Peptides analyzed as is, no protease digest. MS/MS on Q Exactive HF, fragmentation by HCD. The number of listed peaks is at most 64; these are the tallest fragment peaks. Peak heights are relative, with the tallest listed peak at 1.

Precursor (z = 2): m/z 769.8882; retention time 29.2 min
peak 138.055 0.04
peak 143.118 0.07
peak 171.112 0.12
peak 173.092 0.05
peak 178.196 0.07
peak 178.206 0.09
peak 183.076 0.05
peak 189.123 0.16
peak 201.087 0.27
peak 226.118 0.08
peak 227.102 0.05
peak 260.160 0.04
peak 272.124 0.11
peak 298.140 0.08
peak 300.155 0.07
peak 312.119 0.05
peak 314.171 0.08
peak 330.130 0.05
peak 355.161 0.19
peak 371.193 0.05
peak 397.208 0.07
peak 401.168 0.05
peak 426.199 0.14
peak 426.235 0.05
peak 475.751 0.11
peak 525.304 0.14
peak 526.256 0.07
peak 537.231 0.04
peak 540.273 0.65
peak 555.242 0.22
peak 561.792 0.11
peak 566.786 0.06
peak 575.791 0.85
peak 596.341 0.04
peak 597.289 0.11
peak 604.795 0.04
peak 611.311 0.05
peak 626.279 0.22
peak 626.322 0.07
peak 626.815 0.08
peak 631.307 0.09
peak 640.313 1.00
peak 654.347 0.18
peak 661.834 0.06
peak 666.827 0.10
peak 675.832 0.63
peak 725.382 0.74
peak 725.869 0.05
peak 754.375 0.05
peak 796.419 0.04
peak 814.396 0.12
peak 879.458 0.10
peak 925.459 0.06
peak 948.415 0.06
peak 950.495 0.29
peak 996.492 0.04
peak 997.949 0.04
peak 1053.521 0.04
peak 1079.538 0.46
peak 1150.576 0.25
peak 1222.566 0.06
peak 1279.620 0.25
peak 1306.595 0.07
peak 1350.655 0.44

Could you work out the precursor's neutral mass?
With 1.00728 as the proton mass, (m/z − 1.00728) × 2 = 1537.762 Da.

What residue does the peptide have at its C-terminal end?
Alanine [A].

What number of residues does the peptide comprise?
16 residues in total.

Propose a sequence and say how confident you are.
KPEAVEAPGAEAEAVA
Match confidence: secure, 99%

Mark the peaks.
{"y2": 189.12, "y3": 260.16, "y9": 814.40, "b4": 426.24, "b5": 525.30, "b6": 654.35, "b7": 725.38, "b9": 879.46, "b10": 950.50, "b10^2": 475.75, "b11": 1079.54, "b11^2": 540.27, "b12": 1150.58, "b12^2": 575.79, "b13": 1279.62, "b13^2": 640.31, "b14": 1350.66, "b14^2": 675.83, "y2-H2O": 171.11, "y4-H2O": 371.19, "b12-H2O^2": 566.79, "b13-H2O^2": 631.31, "b14-H2O^2": 666.83, "EA-CO internal": 173.09, "EA-H2O internal": 183.08, "EA internal": 201.09, "APG internal": 226.12, "PE internal": 227.10, "AEA internal": 272.12, "PEA internal": 298.14, "EAV internal": 300.16, "EAE-H2O internal": 312.12, "EAE internal": 330.13, "EAPG internal": 355.16, "PEAV internal": 397.21, "AEAE internal": 401.17, "PGAEA internal": 426.20, "PEAVE internal": 526.26, "PGAEAE internal": 555.24, "PEAVEA internal": 597.29}

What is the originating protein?
MBD domain-containing protein (LOC112291432, A0A2K1JGL7), residues 291 to 306; the same sequence is also encoded elsewhere (other genes: 2).

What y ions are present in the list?
y2, y3 and y9.

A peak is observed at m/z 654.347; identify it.
Peak m/z 654.347 -> b6: the first 6 residues (KPEAVE), charge 1+.